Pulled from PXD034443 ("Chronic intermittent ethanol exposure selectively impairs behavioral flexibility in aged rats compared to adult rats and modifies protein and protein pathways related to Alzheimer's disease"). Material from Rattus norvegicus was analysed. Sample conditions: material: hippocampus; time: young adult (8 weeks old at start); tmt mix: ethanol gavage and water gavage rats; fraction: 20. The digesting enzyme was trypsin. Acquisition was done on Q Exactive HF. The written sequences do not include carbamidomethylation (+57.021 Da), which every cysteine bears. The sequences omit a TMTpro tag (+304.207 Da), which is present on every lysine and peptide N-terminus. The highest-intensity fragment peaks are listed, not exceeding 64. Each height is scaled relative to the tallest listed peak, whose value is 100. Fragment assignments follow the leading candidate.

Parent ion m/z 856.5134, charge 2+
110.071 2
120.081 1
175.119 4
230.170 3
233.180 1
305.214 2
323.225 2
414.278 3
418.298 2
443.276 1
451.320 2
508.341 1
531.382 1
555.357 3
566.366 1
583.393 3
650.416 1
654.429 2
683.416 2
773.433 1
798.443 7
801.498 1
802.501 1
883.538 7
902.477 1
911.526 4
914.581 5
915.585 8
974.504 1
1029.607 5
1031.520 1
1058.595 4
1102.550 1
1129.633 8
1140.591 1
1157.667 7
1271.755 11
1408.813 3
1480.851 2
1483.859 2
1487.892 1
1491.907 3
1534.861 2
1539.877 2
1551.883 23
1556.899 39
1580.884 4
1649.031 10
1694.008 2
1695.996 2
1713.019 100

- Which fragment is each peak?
    1129.633 b7
  798.443 b4
  1157.667 y10
  914.581 y8
  1029.607 y9
  1058.595 b6
  175.119 y1
  911.526 b5
  555.357 b2
  414.278 a1
  583.393 y5
  110.071 H immonium
  305.214 cleaved tag
  654.429 y6
  683.416 b3
  566.366 y5-NH3
  801.498 y7
  120.081 F immonium

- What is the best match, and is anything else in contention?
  {"HLQDLFAPLVVR": 0.98}